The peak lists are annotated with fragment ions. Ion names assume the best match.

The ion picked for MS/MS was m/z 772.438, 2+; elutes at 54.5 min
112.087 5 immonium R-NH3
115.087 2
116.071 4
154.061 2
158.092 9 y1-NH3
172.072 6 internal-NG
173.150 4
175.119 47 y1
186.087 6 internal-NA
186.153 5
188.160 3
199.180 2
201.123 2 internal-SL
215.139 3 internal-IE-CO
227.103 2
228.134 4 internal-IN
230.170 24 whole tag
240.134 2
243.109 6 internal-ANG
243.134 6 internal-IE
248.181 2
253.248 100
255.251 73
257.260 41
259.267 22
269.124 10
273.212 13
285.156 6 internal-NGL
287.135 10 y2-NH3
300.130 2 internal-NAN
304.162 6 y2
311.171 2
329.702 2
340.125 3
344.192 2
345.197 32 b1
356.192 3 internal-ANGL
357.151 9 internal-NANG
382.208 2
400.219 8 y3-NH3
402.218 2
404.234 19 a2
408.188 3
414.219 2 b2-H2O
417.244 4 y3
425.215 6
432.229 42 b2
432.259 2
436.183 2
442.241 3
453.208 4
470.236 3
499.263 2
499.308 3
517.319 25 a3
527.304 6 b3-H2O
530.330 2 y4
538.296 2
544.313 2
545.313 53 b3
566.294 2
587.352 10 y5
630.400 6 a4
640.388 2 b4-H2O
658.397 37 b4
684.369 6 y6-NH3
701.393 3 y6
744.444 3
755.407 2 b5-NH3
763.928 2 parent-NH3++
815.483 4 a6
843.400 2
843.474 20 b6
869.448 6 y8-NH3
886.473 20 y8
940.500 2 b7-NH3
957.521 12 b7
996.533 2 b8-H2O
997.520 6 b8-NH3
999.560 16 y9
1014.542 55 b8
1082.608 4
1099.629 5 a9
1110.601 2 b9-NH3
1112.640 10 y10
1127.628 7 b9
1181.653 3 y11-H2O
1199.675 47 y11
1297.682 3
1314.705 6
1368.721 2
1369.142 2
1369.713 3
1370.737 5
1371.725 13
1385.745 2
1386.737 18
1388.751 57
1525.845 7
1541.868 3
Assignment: (+229.16)-DSLINANGLIER (weak) or (+229.16)-DSLINANGIIER (weak)
I/L variants: identical fragment masses.
Observed mass: 1542.861 Da

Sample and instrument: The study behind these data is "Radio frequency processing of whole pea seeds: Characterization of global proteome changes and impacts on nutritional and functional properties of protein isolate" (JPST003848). The material is from Lathyrus oleraceus subsp. oleraceus. Sample details: material: seed protein isolate. Proteolysis was carried out with trypsin. Instrument: Q Exactive.